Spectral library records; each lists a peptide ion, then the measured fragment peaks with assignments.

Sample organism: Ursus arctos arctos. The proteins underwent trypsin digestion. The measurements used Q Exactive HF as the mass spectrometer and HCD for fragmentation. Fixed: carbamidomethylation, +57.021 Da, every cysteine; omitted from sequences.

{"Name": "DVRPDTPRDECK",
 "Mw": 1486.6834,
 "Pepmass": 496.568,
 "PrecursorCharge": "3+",
 "peaks": [[110.072, 106], [116.017, 31], [127.087, 29], [129.102, 301, "y1-H2O"], [130.086, 114, "y1-NH3"], [133.043, 54, "immonium C(cam)"], [147.113, 120, "y1"], [178.061, 71], [187.108, 149, "a2"], [193.108, 92], [195.088, 93], [209.709, 41], [211.120, 45], [215.102, 50, "b2"], [219.124, 33], [221.103, 350], [222.087, 186], [237.134, 126], [239.114, 588], [239.149, 40], [265.130, 386], [307.143, 146, "y2"], [320.171, 143], [338.182, 182], [352.161, 121], [364.198, 166], [369.188, 51, "internal-RPD"], [371.203, 57, "b3"], [380.157, 100], [388.729, 81], [389.231, 288], [418.173, 29, "y3-H2O"], [431.198, 87], [435.198, 95], [452.225, 88], [453.209, 999, "y7++"], [458.226, 348, "y11+++"], [468.256, 169, "b4"], [469.248, 100, "b8++"], [470.237, 45, "internal-RPDT"], [478.245, 47], [479.225, 109], [490.893, 38, "p-NH3+++"], [519.769, 53], [526.759, 105, "b9++"], [533.768, 115], [559.251, 99, "y9++"], [568.274, 41], [573.335, 30], [577.284, 108], [583.283, 294, "b5"], [591.281, 192, "b10++"], [599.277, 40], [599.787, 88], [613.784, 43], [622.289, 30], [622.789, 90], [625.791, 48], [628.788, 73, "y10-NH3++"], [657.297, 77], [671.293, 71, "b11++"], [679.809, 35], [680.303, 95], [684.331, 48, "b6"]]}
Assignment confidence: 0.99

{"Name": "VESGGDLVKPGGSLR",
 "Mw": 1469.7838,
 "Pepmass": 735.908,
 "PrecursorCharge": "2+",
 "peaks": [[102.055, 16, "immonium E"], [129.102, 60], [175.119, 70, "y1"], [201.123, 193, "a2"], [228.170, 22, "internal-VK"], [229.118, 169, "b2"], [230.077, 19, "internal-GGD"], [286.139, 19, "internal-GDL"], [299.098, 16], [315.166, 17, "internal-GGSL"], [316.150, 28, "b3"], [317.109, 126, "internal-SGGD"], [343.161, 29, "internal-GGDL"], [357.716, 26, "y7++"], [402.198, 41, "a5"], [412.179, 45, "b5-H2O"], [428.141, 66], [430.192, 92, "b5"], [442.230, 31], [446.151, 31], [463.793, 28, "y9++"], [484.239, 20], [489.278, 45, "y5"], [501.267, 29], [509.198, 17], [511.251, 42], [521.306, 20, "y10++"], [526.300, 18], [527.210, 44, "b6-H2O"], [529.261, 69], [541.225, 42], [545.220, 74, "b6"], [549.817, 27, "y11++"], [559.236, 41], [568.321, 15, "y6-H2O"], [569.306, 36, "y6-NH3"], [578.328, 69, "y12++"], [586.331, 999, "y6"], [599.268, 14], [612.839, 23, "y13-H2O++"], [613.271, 25], [621.843, 335, "y13++"], [630.309, 54, "a7"], [640.293, 67, "b7-H2O"], [658.304, 108, "b7"], [677.360, 46, "y14-H2O++"], [683.347, 26], [686.365, 122, "y14++"], [696.415, 22, "y7-H2O"], [697.403, 29, "y7-NH3"], [714.426, 487, "y7"], [717.889, 16], [718.387, 16], [726.894, 41, "p-H2O++"], [729.376, 15, "a8"], [739.360, 21, "b8-H2O"], [757.373, 39, "b8"], [813.494, 269, "y8"], [926.578, 140, "y9"], [1041.606, 48, "y10"], [1098.625, 46, "y11"], [1155.648, 72, "y12"], [1242.680, 208, "y13"], [1371.726, 16, "y14"]]}
Assignment confidence: 0.90